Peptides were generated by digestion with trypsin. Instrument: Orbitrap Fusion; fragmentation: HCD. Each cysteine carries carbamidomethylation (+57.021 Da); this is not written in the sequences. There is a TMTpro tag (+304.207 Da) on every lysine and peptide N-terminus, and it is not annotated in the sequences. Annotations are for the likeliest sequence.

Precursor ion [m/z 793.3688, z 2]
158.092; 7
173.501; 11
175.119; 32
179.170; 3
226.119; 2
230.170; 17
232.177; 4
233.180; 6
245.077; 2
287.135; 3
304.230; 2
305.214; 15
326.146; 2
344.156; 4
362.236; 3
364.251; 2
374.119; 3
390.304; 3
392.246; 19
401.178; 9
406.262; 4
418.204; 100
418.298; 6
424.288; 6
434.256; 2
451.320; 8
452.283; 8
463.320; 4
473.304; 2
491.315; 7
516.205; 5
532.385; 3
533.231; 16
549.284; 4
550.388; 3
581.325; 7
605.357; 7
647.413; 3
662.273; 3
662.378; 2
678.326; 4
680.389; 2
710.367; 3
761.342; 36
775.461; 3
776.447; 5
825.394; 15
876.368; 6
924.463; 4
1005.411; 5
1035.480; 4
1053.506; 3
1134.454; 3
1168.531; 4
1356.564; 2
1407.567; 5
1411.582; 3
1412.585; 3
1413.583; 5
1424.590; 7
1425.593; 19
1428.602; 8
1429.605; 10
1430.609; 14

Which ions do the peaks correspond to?
175.119 is y1 +R, 418.204 is y4 +GGE, 533.231 is y5 +D, 662.273 is y6 +E, 761.342 is y7 +V, 876.368 is y8 +D, 1005.411 is y9 +E, 1134.454 is y10 +E, 452.283 is b1 +F, 581.325 is b2 +E, 710.367 is b3 +E, 825.394 is b4 +D, 924.463 is b5 +V, 1053.506 is b6 +E, 1168.531 is b7 +D, 158.092 is y1-17, 287.135 is y2-17, 344.156 is y3-17, 401.178 is y4-17, 516.205 is y5-17, 424.288 is a1, 245.077 is int ED, 374.119 is int EED, 305.214 is tag ion

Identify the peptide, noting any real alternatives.
FEEDVEDGGER
Confidence in the match: 99%

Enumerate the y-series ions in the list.
y1, y4, y5, y6, y7, y8, y9 and y10.